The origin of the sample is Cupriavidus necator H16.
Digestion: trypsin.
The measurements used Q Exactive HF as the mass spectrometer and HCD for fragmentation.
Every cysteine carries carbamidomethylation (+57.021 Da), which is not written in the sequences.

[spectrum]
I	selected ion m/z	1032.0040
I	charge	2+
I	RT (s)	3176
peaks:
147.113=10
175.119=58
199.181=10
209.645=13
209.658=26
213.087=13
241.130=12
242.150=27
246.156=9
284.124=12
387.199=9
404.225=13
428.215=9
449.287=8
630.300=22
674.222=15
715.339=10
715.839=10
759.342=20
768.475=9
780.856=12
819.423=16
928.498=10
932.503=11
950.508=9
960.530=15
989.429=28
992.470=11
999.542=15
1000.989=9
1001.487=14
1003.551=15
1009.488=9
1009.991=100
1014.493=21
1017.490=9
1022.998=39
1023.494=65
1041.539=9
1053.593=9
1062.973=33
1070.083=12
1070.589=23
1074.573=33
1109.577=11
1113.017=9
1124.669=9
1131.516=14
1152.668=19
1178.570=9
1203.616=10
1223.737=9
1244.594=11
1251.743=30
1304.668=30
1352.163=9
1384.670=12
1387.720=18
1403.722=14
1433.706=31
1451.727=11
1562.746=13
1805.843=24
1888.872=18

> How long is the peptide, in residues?
Peptide length = 19 residues.

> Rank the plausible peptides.
TRGWEETEAALANMVSAAR
Confidence in the match: 99%

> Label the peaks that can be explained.
175.119 (y1); 241.130 (b2-NH3); 246.156 (y2); 387.199 (y4-NH3); 404.225 (y4); 630.300 (b5); 715.339 (b13^2+); 715.839 (b13^2+ 13C); 759.342 (b6); 780.856 (b14^2+); 819.423 (y8); 932.503 (y9); 989.429 (b8); 1022.998 (parent-H2O^2+); 1023.494 (parent-NH3^2+); 1074.573 (y11); 1131.516 (b10); 1203.616 (y12); 1244.594 (b11); 1304.668 (y13); 1433.706 (y14); 1562.746 (y15); 1805.843 (y17); 1888.872 (b18)

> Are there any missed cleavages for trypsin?
1: after R2.

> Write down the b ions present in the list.
b5, b6, b8, b10, b11, b13, b14 and b18.

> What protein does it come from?
5-methyltetrahydropteroyltriglutamate--homocysteine methyltransferase (metE, Q0K0V6), residues 731 to 749.